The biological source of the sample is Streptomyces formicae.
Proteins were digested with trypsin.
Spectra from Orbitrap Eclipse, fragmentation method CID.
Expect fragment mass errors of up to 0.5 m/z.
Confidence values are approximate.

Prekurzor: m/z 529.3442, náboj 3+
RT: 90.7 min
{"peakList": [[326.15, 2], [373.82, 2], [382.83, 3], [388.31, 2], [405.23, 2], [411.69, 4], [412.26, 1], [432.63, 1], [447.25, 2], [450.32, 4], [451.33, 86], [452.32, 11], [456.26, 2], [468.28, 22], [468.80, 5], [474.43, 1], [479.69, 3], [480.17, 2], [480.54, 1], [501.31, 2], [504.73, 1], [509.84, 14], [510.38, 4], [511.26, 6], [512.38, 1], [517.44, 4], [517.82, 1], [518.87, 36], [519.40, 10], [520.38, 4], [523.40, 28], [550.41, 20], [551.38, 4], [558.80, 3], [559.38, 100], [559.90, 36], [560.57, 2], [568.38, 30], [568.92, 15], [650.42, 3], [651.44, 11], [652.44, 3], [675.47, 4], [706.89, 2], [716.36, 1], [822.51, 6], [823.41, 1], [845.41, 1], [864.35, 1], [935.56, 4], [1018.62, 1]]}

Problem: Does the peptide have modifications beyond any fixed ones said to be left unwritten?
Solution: Yes. To be listed: a TMTpro tag on the N-terminus and a TMTpro tag on K9.

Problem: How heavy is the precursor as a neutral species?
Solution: 1585.011 Da, where the mass equals 3 times (m/z − 1.00728).

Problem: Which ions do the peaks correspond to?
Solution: y1+ = 451.33; y2+ = 550.41; y3+ = 651.44; y4++ = 382.83; b2+ = 519.40; b4+ = 675.47; b5+ = 822.51; b5++ = 411.69; b6+ = 935.56; b6++ = 468.28; b7++ = 518.87; b8++ = 568.38; y4-H2O++ = 373.82; b2-H2O+ = 501.31; b7-H2O++ = 509.84; b8-H2O++ = 559.38; p-H2O+++ = 523.40; y1+ 13C = 452.32; b2+ 13C = 520.38; y2+ 13C = 551.38; y3+ 13C = 652.44; b5+ 13C = 823.41

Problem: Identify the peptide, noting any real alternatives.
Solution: [+304.2071]-TLGVFLTVK[+304.2071] [0.99]

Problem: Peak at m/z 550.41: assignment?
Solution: The ion observed at m/z 550.41 is y2+. It represents the last 2 residues (VK), charge 1+.

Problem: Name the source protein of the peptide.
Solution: Phosphoenolpyruvate carboxylase (ppc, A0A291Q9V6), residues 470 to 478.

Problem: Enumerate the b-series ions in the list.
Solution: b2, b4, b5, b6, b7 and b8.

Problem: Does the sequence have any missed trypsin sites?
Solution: Zero missed sites.